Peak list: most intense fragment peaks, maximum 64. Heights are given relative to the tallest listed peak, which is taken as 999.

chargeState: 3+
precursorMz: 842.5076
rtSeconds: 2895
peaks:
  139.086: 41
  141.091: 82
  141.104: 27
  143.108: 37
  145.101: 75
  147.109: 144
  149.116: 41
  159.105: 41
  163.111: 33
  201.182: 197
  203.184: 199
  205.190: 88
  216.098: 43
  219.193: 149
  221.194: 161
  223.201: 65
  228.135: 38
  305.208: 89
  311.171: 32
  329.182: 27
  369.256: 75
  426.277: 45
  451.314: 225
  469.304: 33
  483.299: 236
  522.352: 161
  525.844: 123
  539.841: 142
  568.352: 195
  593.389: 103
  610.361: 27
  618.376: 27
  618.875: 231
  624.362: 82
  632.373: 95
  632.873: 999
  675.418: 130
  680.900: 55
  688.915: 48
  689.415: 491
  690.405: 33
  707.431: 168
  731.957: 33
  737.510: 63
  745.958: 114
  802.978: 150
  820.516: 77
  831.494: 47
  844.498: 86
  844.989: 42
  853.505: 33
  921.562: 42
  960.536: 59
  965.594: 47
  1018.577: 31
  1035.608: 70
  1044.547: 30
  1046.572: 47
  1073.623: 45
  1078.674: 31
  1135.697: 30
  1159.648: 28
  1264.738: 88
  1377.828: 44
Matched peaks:
b6++	632.873
b7++	689.415
b3++	483.299
y1	451.314
b5++	568.352
y4	707.431
y2	522.352
b9++	802.978
b4++	539.841
b8++	745.958
y3	593.389
tag ion	305.208
b6	1264.738
b10-H2O++	844.498
b6-NH3++	624.362
y5	820.516
b1++	369.256
y7	1035.608
b1	737.510
b7-NH3++	680.900
b3	965.594
b2++	426.277
b7	1377.828
int NT	216.098
b10-NH3++	844.989
y6	921.562
int NL	228.135
y4-NH3	690.405
b10++	853.505
int INT-H2O	311.171
b4	1078.674
y7-NH3	1018.577
b5	1135.697
int INT	329.182
Likeliest peptide: [iTRAQ8plex]-K[iTRAQ8plex]NNLGELINTLNAAK[iTRAQ8plex] - 0.99
Chemical formula: C90[13C]21H193N30[15N]3O32 | Monoisotopic mass: 2524.5105 Da | Share of listed intensity explained: 64% | Bond coverage: 14 of 14

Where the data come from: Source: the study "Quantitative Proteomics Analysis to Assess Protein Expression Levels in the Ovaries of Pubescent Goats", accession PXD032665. Species sampled: Capra hircus. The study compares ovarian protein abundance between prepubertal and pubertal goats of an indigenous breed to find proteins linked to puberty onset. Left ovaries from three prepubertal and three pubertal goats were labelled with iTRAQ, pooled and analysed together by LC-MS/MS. The sample: strain: Anhui white goat; material: ovary; itraq mix: prepubertal and pubertal ovaries. Enzyme: trypsin. Run on Q Exactive HF.